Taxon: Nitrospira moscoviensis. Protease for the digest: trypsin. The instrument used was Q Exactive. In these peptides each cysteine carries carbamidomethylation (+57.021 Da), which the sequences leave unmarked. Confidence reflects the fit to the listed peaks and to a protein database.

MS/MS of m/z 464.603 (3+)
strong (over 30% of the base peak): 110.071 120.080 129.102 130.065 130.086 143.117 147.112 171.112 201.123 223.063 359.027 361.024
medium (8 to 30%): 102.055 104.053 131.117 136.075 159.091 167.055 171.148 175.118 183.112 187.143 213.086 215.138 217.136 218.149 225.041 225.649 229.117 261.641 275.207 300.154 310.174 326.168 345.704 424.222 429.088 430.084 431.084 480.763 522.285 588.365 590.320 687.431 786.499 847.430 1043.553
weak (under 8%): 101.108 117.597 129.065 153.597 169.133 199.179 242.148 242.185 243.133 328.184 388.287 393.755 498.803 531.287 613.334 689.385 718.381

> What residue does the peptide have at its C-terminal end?
That is lysine (K).

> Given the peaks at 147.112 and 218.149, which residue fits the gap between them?
The gap is 71.037, which matches alanine (A), residue mass 71.037.

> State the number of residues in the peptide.
The peptide is 12 residues long.

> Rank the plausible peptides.
HLRDPVEITIAK
ID confidence: 99%

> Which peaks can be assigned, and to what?
y1+ 147.112
y2+ 218.149
b4++ 261.641
b7+ 847.430
b7++ 424.222
b8++ 480.763
b9++ 531.287
y1-H2O+ 129.102
y1-NH3+ 130.086
y2-NH3+ 201.123
b9-H2O+ 1043.553
internal-PVE 326.168
K immonium 101.108
E immonium 102.055
H immonium 110.071

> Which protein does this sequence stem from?
DEAD-box ATP-dependent RNA helicase RhpA (deaD, A0A0K2GCU7), residues 214 to 225.